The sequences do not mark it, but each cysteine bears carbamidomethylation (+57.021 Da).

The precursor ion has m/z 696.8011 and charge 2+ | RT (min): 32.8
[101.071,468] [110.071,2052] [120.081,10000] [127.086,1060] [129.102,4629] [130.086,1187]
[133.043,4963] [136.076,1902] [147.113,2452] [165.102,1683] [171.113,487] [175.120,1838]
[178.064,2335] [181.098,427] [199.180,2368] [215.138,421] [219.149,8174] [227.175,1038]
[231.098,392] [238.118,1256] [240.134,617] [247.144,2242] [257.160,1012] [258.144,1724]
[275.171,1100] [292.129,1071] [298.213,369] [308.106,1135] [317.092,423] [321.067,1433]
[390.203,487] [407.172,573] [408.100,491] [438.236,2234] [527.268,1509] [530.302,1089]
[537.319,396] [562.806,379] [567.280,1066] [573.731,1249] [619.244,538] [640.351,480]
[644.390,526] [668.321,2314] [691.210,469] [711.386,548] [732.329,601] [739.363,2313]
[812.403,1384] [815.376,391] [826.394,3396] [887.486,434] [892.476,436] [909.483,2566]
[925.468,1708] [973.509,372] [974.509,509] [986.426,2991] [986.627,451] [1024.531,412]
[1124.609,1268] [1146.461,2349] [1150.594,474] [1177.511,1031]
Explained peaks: y1 = 147.113, y2 = 275.171, y3 = 438.236, y4 = 567.280, y5 = 668.321, y6 = 739.363, y7 = 826.394, y8 = 986.426, y9 = 1146.461, y9^2 = 573.731, b2 = 247.144, b3 = 407.172, y1-H2O = 129.102, y1-NH3 = 130.086, y2-H2O = 257.160, y2-NH3 = 258.144, a2 = 219.149, int(TE) = 231.098, int(YQ) = 292.129, int(FC) = 308.106, int(CC) = 321.067, int(CCS) = 408.100, imm. Q = 101.071, imm. F = 120.081, imm. C(cam) = 133.043, imm. Y = 136.076
Assignment: VFCCSATEYQK
Estimated probability: 99%
Runners-up: n/a
Mods: only the fixed ones | Chemical formula: C59H89N15O20S2 | Calculated monoisotopic mass: 1391.5850 Da | Share of listed intensity explained: 64% | Backbone bonds with an ion: 9 of 10 | Precursor neutral mass: 1391.588 Da | Stretches of unproven order: V1-F2

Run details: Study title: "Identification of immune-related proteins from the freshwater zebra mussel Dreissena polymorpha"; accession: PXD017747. The sample material stems from Dreissena polymorpha. The protein sample was treated with trypsin for digestion. Recorded on Q Exactive HF.